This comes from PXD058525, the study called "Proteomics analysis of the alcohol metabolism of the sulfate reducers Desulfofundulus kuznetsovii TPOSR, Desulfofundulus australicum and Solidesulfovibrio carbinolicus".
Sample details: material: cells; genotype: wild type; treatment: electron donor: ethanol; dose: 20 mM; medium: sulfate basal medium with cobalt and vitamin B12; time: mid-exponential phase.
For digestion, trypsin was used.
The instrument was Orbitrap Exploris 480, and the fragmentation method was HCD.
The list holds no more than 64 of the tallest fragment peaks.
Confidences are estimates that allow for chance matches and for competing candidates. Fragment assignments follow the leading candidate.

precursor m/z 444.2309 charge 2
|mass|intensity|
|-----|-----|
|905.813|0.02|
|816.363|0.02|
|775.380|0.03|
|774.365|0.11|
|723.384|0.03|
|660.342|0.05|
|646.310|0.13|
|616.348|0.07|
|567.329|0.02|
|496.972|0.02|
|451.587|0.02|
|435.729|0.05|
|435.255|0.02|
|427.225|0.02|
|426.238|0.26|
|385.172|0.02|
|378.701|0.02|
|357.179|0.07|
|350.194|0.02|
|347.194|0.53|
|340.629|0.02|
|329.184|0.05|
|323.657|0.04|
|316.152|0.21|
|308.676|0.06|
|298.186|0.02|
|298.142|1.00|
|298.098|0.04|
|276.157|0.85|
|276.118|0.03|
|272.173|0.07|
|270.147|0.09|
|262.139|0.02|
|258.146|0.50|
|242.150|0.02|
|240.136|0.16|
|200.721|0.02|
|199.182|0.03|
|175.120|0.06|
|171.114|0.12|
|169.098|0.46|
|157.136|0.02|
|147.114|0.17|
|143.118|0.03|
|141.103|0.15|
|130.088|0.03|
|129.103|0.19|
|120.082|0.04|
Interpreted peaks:
* 147.11 = y(1)
* 262.14 = y(2)
* 646.31 = y(6)
* 323.66 = y(6)++
* 774.37 = y(8)
* 171.11 = b(2)
* 242.15 = b(3)
* 129.10 = y(1)-H2O
* 130.09 = y(1)-NH3
* 143.12 = a(2)
Best match: LGAPTADDK
Estimated confidence: 0.90
Lower-ranked matches: none in contention
Modifications: none
Molecular formula: C37H62N10O15
Theoretical neutral mass: 886.4396 Da
Error: +8.6 ppm
Explained intensity: 14%
Protein match: DUF4115 domain-containing protein (C3Y92_09955, A0A4P6HNC2)
Protein positions: 219-227
Measured neutral mass: 886.447 Da